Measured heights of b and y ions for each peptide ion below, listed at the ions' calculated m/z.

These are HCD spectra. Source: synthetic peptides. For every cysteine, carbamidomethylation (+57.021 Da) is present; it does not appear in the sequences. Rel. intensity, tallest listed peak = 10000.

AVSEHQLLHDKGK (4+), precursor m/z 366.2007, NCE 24
	147.113|200 [y1]
	171.113|1100 [b2]
	204.134|500 [y2]
	292.661|800 [y5^2]
	332.229|800 [y3]
	349.203|200 [y6^2]
	359.205|1700 [y9^3]
	402.219|300 [y10^3]
	405.745|200 [y7^2]
	431.230|10000 [y11^3]
	447.256|900 [y4]
	464.253|1700 [y12^3]
	469.775|400 [y8^2]
	538.304|3401 [y9^2]
	584.315|1100 [y5]
	602.825|400 [y10^2]
	646.341|1400 [y11^2]
	697.399|300 [y6]
	810.483|300 [y7]
	938.542|200 [y8]

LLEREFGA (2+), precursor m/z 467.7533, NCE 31
	147.076|1300 [y2]
	227.175|900 [b2]
	294.145|100 [y3]
	411.211|200 [y7^2]
	512.319|300 [b4]
	579.289|1100 [y5]
	641.362|900 [b5]
	708.331|10000 [y6]
	788.430|800 [b6]
	821.415|6099 [y7]
	845.452|800 [b7]

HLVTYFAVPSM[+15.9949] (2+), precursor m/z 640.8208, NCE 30
	166.053|1500 [y1]
	251.150|500 [b2]
	253.085|1899 [y2]
	350.138|10000 [y3]
	350.219|500 [b3]
	449.206|400 [y4]
	614.330|400 [b5]
	761.398|900 [b6]
	832.435|2600 [b7]
	931.504|2100 [b8]

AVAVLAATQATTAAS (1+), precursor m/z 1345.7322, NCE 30
	171.113|800 [b2]
	242.150|3501 [b3]
	341.218|5400 [b4]
	454.302|5898 [b5]
	525.340|10000 [b6]
	596.377|7402 [b7]
	649.315|300 [y7]
	697.424|4399 [b8]
	825.483|4099 [b9]
	896.520|7900 [b10]
	997.568|800 [b11]

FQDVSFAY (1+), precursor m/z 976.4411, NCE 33
	182.081|300 [y1]
	253.118|700 [y2]
	276.134|5000 [b2]
	391.161|10000 [b3]
	400.187|200 [y3]
	490.230|600 [b4]
	577.262|400 [b5]
	724.330|200 [b6]

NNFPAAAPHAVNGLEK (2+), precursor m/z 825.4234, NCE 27
	147.113|300 [y1]
	229.093|7202 [b2]
	276.155|400 [y2]
	376.162|4600 [b3]
	446.261|200 [y4]
	473.214|200 [b4]
	482.764|300 [y9^2]
	544.251|200 [b5]
	553.801|300 [y11^2]
	560.304|600 [y5]
	589.320|100 [y12^2]
	615.289|300 [b6]
	637.846|6899 [y13^2]
	659.372|400 [y6]
	686.326|700 [b7]
	711.380|2900 [y14^2]
	730.409|600 [y7]
	768.402|300 [y15^2]
	867.468|400 [y8]
	964.521|6201 [y9]
	991.474|200 [b10]
	1035.558|1899 [y10]
	1090.543|200 [b11]
	1106.595|1000 [y11]
	1177.632|1100 [y12]
	1274.685|10000 [y13]
	1374.691|200 [b14]
	1421.754|500 [y14]
	1503.734|100 [b15]

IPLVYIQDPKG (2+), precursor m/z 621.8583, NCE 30
	204.134|900 [y2]
	211.144|5400 [b2]
	301.187|10000 [y3]
	324.228|1500 [b3]
	416.214|600 [y4]
	423.297|1400 [b4]
	544.273|900 [y5]
	565.316|4900 [y10^2]
	586.360|2500 [b5]
	657.357|1300 [y6]
	699.444|400 [b6]
	820.420|3799 [y7]
	827.503|300 [b7]
	919.488|3000 [y8]
	942.529|1600 [b8]
	1032.572|1801 [y9]
	1129.625|1000 [y10]

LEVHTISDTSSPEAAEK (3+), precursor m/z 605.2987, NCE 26
	147.113|300 [y1]
	243.134|1000 [b2]
	276.155|300 [y2]
	322.666|5098 [y6^2]
	347.193|600 [y3]
	366.182|1899 [y7^2]
	390.716|100 [b7^2]
	409.698|200 [y8^2]
	418.230|800 [y4]
	448.230|1200 [b8^2]
	479.261|300 [b4]
	498.753|2100 [b9^2]
	542.269|300 [b10^2]
	547.272|600 [y5]
	580.309|800 [b5]
	644.325|10000 [y6]
	693.393|800 [b6]
	731.357|4600 [y7]
	780.425|700 [b7]
	786.381|600 [y15^2]
	818.389|3501 [y8]
	850.902|300 [y16^2]
	895.452|2200 [b8]
	919.437|600 [y9]
	996.500|900 [b9]
	1034.464|300 [y10]
	1083.532|500 [b10]
	1121.496|200 [y11]
	1170.564|300 [b11]

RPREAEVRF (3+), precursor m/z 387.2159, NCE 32
	166.086|1500 [y1]
	205.635|1600 [b3^2]
	254.161|2400 [b2]
	270.156|1300 [b4^2]
	305.675|400 [b5^2]
	322.187|1500 [y2]
	370.196|7798 [b6^2]
	419.730|3000 [b7^2]
	421.256|6602 [y3]
	453.743|500 [y7^2]
	502.270|10000 [y8^2]
	550.298|4099 [y4]
	621.336|3501 [y5]
	750.378|1899 [y6]
	838.453|200 [b7]